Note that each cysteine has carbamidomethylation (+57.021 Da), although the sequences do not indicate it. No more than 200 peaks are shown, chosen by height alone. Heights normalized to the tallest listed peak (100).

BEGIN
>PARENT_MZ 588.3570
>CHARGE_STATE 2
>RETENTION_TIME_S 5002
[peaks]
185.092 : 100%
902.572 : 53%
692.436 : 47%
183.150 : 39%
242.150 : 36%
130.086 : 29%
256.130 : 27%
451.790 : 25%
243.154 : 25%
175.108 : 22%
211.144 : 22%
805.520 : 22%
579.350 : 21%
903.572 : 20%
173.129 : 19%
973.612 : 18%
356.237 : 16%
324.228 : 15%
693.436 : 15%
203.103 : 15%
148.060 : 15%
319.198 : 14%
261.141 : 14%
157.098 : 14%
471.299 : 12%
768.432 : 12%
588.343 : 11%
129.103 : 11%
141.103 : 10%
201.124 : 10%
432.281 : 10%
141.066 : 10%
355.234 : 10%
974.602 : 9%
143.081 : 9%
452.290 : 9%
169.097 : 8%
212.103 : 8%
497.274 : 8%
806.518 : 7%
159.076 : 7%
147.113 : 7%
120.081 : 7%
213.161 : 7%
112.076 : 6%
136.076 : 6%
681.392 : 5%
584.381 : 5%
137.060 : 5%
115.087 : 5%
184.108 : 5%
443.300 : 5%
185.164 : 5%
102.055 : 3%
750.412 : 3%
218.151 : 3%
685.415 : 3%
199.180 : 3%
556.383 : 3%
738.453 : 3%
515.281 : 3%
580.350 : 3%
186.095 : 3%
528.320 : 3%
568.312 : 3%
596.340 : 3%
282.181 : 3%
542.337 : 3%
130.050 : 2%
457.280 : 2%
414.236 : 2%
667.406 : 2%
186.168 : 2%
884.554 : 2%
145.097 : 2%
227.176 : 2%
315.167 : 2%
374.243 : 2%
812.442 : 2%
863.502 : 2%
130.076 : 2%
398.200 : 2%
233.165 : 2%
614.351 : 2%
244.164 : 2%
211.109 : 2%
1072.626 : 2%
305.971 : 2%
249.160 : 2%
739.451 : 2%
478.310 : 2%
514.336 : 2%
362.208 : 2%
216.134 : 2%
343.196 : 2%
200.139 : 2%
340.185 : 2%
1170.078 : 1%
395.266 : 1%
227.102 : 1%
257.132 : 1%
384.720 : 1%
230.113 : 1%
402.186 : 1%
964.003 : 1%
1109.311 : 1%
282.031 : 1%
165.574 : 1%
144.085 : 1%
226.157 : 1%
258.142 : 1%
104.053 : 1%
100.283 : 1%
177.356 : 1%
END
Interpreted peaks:
120.081 → imm F
129.103 → y1-H2O
130.086 → y1-NH3
141.103 → int AP-CO
147.113 → y1
169.097 → int AP
175.108 → a2
183.150 → int PI-CO
185.092 → b2-H2O
186.095 → b2-H2O iso1
199.180 → int IL-CO
200.139 → y2-H2O
201.124 → y2-NH3
203.103 → b2
211.144 → int PI
218.151 → y2
227.176 → int IL
256.130 → b3-H2O
257.132 → b3-H2O iso1
282.181 → int API
319.198 → y3
324.228 → int PIL
362.208 → int FLT
374.243 → int ILF
395.266 → int APIL
432.281 → y4
451.790 → y8(2+)
452.290 → y8(2+) iso1
471.299 → int PILF
579.350 → y5
580.350 → y5 iso1
584.381 → int PILFL
692.436 → y6
693.436 → y6 iso1
805.520 → y7
806.518 → y7 iso1
884.554 → y8-H2O
902.572 → y8
903.572 → y8 iso1
973.612 → y9
Proposed sequence: TTAPILFLTAK, confident
Elemental formula: C56H94N12O15
Monoisotopic mass: 1174.6962 Da
Explained intensity: 63%
Bonds covered: 9 of 10
Protein: Stage 0 sporulation protein A homolog (CD630_27220, Q183F8)
Taxon: Clostridioides difficile

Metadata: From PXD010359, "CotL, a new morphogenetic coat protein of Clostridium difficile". Origin (species): Clostridioides difficile 630. Conditions of this sample: strain: 630; material: spores; extract: total spore proteins, urea 8 M. Protease used: trypsin. For these measurements the instrument was Q Exactive HF and fragmentation was done by HCD.